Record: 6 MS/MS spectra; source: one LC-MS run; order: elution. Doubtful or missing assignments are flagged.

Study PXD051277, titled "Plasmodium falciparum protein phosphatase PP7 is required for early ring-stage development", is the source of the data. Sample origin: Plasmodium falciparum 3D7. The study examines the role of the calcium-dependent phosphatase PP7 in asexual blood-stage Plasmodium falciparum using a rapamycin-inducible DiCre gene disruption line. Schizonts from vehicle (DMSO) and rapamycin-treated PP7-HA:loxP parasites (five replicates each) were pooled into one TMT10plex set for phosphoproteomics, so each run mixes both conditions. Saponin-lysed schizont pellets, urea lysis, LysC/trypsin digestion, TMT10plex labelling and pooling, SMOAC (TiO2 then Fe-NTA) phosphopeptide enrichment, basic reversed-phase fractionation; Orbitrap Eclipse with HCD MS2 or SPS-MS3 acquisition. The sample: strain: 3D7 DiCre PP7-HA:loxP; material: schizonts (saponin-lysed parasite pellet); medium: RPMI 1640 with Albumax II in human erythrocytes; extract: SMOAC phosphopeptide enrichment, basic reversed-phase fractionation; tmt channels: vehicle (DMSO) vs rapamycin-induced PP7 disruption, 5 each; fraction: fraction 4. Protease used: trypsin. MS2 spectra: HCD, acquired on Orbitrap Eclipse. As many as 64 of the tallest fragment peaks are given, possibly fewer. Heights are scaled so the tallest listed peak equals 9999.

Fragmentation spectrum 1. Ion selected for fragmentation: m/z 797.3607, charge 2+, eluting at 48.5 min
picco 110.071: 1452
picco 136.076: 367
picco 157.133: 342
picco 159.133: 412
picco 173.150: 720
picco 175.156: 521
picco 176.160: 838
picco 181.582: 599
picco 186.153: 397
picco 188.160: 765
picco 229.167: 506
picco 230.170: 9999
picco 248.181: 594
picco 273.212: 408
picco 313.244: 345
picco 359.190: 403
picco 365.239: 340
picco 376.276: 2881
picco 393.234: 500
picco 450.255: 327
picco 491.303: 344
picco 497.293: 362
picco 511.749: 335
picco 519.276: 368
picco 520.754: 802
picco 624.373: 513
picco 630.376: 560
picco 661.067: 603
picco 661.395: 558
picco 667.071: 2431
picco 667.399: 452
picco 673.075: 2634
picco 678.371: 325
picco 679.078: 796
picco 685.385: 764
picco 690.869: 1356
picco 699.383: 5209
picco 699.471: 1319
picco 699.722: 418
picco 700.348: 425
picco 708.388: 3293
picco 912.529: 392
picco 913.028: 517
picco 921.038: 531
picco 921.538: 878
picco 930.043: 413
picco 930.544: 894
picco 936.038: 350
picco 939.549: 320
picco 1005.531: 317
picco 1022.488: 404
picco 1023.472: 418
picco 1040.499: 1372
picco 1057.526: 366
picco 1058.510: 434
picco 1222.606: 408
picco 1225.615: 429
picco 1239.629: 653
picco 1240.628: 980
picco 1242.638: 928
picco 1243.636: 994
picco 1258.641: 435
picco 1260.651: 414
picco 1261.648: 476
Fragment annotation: 136.08 = Y immonium; 230.17 = tag ion; 365.24 = a1; 376.28 = y1; 393.23 = b1; 450.26 = b2; 491.30 = y2; 519.28 = b3-H3PO4; 630.38 = y3-NH3
Peptide matches:
- (tmt)-YGS(ph)Y(ph)SRDK(tmt): 60%
- (tmt)-YGSY(ph)S(ph)RDK(tmt): 15%
- (tmt)-YGS(ph)YS(ph)RDK(tmt): 15%
Measured neutral mass: 1592.707 Da

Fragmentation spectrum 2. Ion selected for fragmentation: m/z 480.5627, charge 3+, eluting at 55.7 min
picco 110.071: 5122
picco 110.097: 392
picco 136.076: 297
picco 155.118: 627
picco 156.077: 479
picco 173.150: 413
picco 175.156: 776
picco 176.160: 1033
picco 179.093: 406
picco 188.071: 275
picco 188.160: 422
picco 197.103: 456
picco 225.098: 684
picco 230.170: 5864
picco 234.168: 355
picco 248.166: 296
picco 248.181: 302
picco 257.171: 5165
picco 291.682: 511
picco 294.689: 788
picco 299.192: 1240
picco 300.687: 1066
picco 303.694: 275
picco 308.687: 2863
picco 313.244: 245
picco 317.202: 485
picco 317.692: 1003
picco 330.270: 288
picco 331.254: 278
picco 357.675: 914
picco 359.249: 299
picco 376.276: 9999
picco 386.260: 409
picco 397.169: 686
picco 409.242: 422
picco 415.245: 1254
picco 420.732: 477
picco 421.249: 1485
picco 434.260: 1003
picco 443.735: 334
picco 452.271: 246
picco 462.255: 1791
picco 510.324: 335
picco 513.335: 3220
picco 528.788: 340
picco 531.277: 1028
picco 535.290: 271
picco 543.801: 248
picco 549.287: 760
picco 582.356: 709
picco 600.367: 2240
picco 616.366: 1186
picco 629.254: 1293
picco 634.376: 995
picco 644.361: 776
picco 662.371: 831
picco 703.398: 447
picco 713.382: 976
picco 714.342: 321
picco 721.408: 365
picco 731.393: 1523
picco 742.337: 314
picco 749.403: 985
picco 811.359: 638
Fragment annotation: 110.07 = H immonium; 136.08 = Y immonium; 197.10 = int SH-CO; 225.10 = int SH; 230.17 = tag ion; 257.17 = y2(2+); 291.68 = y3-H2O(2+); 300.69 = y3(2+); 359.25 = y1-NH3; 376.28 = y1; 397.17 = b1; 462.26 = b2-H3PO4; 513.34 = y2; 582.36 = y3-H2O; 600.37 = y3; 629.25 = b3-H3PO4; 742.34 = b4-H3PO4
Peptide matches:
- (tmt)-S(ph)YS(ph)LSHK(tmt): 65%
- (tmt)-S(ph)YSLS(ph)HK(tmt): 30%
Measured neutral mass: 1438.666 Da

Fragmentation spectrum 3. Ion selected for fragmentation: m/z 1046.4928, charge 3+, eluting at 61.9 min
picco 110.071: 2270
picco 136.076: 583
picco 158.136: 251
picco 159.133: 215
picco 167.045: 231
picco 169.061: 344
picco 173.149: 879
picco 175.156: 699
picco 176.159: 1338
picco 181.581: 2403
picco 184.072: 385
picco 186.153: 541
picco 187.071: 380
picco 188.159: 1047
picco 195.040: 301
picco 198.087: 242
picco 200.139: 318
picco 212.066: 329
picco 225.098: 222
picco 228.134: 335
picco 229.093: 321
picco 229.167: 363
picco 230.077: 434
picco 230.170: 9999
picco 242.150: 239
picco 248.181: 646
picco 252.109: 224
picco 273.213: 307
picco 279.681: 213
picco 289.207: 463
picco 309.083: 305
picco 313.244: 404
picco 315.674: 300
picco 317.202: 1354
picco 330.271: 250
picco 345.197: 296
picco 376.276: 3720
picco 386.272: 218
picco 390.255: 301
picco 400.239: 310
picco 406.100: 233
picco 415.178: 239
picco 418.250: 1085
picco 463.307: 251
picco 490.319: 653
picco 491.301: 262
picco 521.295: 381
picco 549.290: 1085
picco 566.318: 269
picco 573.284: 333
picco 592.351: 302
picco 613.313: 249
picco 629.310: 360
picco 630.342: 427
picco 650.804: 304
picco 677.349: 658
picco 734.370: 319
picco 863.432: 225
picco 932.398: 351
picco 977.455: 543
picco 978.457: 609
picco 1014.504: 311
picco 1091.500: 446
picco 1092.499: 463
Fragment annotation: 230.17 = tag ion; 289.21 = a1; 317.20 = b1; 376.28 = y1; 390.26 = a2; 400.24 = b2-H2O; 418.25 = b2; 491.30 = y2; 521.30 = a3; 549.29 = b3; 592.35 = y3; 677.35 = b4; 734.37 = b5; 977.46 = b7; 978.46 = b7 iso1; 1091.50 = b8; 1092.50 = b17(2+)
Peptide matches:
- (tmt)-STMQGQDNIQINSERAT(ph)GSSMTDK(tmt): 30%
- (tmt)-STMQGQDNIQINS(ph)ERATGSSMTDK(tmt): 30%
- (tmt)-STMQGQDNIQINSERATGS(ph)SMTDK(tmt): 15%
- (tmt)-STMQGQDNIQINSERATGSS(ph)MTDK(tmt): 10%
Measured neutral mass: 3136.457 Da

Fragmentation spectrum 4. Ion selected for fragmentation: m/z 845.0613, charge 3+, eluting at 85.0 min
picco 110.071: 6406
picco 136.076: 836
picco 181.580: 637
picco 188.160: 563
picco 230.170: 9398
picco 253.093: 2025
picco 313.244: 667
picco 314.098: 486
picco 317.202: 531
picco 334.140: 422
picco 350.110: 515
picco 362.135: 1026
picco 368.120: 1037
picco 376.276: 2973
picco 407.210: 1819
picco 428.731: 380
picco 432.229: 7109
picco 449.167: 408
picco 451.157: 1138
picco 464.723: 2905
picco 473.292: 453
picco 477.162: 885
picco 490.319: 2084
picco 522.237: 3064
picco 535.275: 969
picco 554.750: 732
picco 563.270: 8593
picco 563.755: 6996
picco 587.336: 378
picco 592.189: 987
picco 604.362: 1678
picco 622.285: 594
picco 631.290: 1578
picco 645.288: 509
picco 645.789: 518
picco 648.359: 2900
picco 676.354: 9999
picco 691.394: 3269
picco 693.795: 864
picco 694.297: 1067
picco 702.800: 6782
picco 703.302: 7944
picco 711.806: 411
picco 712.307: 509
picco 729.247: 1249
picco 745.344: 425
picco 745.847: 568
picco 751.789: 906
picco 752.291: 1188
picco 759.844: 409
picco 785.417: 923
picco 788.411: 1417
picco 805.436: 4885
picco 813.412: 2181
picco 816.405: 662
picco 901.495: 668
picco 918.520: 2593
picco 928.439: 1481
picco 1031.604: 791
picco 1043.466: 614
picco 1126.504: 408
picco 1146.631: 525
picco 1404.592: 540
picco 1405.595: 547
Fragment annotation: 110.07 = H immonium; 136.08 = Y immonium; 230.17 = tag ion; 253.09 = int HD; 317.20 = b1; 368.12 = int HDD; 376.28 = y1; 407.21 = b5(2+); 432.23 = b2; 464.72 = b6(2+); 473.29 = y2-NH3; 490.32 = y2; 522.24 = b7(2+); 535.28 = a3; 563.27 = b3; 563.76 = b8-H3PO4(2+); 587.34 = y3-NH3; 604.36 = y3; 645.29 = b9-H3PO4(2+); 645.79 = b9-H3PO4(2+) iso1; 648.36 = a4; 676.35 = b4; 691.39 = y4; 702.80 = b10-H3PO4(2+); 703.30 = b10-H3PO4(2+) iso1; 751.79 = b10(2+); 752.29 = b10(2+) iso1; 785.42 = a5; 788.41 = y5-NH3; 805.44 = y5; 813.41 = b5; 901.50 = y6-NH3; 918.52 = y6; 928.44 = b6; 1031.60 = y7; 1043.47 = b7; 1126.50 = b8-H3PO4; 1146.63 = y8; 1404.59 = b10-H3PO4; 1405.60 = b10-H3PO4 iso1
Peptide matches:
- (tmt)-SDMIHDDT(ph)YDIINSNNK(tmt): 99%
Measured neutral mass: 2532.162 Da | Order not shown by the fragments: T8-Y9

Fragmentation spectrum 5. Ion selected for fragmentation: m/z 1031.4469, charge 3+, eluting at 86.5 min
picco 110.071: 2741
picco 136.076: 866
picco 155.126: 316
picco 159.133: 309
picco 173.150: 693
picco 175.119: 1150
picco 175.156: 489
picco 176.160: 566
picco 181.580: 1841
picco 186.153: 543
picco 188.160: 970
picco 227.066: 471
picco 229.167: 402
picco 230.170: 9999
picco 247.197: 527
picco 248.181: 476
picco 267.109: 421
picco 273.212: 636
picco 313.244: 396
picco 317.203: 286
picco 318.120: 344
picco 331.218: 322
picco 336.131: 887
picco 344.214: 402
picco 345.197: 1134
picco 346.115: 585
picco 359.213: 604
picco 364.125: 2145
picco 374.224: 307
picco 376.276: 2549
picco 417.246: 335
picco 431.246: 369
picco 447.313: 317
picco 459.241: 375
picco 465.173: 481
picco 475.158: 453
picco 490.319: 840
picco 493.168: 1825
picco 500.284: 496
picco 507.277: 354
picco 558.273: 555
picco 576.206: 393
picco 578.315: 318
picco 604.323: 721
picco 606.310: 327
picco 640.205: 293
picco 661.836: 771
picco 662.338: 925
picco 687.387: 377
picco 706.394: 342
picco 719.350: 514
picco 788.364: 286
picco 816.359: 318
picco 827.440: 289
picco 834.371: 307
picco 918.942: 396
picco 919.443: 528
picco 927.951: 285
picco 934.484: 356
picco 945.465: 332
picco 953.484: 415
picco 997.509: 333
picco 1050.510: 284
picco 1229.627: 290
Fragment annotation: 175.12 = y1; 230.17 = tag ion; 317.20 = a1; 345.20 = b1; 417.25 = y3; 431.25 = a2; 459.24 = b2; 500.28 = y4-CH4SO; 578.32 = a3; 604.32 = b6(2+); 606.31 = b3; 661.84 = b7(2+); 662.34 = b7(2+) iso1; 719.35 = b8(2+); 827.44 = y7-CH4SO
Peptide matches:
- (tmt)-DNFK(tmt)EDDDSTLDT(ph)S(ph)NNVM(ox)LER: 30%
- (tmt)-DNFK(tmt)EDDDS(ph)TLDT(ph)SNNVM(ox)LER: 15%
- (tmt)-DNFK(tmt)EDDDS(ph)TLDTS(ph)NNVM(ox)LER: 15%
- (tmt)-DNFK(tmt)EDDDST(ph)LDTS(ph)NNVM(ox)LER: 10%
Measured neutral mass: 3091.319 Da

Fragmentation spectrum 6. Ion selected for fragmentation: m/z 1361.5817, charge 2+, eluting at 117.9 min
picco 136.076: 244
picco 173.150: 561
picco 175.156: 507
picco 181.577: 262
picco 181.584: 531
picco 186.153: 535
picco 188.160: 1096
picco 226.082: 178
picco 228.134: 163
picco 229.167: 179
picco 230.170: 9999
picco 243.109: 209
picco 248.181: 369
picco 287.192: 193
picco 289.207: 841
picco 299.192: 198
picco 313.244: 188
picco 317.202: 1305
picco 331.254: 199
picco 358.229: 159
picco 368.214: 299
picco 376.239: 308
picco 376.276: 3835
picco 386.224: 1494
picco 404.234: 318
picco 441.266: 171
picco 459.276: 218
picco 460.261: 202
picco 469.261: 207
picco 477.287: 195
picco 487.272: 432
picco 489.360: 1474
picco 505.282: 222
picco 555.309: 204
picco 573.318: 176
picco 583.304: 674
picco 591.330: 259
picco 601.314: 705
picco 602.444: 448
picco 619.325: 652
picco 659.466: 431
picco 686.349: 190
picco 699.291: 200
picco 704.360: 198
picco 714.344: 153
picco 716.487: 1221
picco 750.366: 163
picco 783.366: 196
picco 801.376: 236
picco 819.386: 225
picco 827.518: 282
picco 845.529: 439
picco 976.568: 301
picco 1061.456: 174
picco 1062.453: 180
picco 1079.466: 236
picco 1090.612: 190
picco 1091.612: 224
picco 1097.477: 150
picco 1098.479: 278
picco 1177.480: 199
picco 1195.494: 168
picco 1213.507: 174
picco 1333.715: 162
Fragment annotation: 136.08 = Y immonium; 228.13 = int GGL; 230.17 = tag ion; 243.11 = int NQ; 289.21 = a1; 317.20 = b1; 376.24 = a2; 376.28 = y1; 386.22 = b2-H2O; 404.23 = b2; 477.29 = a3; 487.27 = b3-H2O; 489.36 = y2; 505.28 = b3; 591.33 = a4; 601.31 = b4-H2O; 602.44 = y3; 619.33 = b4; 659.47 = y4; 716.49 = y5; 750.37 = b5; 819.39 = b6-H3PO4; 827.52 = y6-H2O; 845.53 = y6; 976.57 = y7; 1090.61 = y8; 1091.61 = y8 iso1
Peptide matches:
- (tmt)-SSTNMS(ph)Y(ph)DDNQNMEGGLLK(tmt): 99%
Measured neutral mass: 2721.149 Da | Order not shown by the fragments: S6-Q11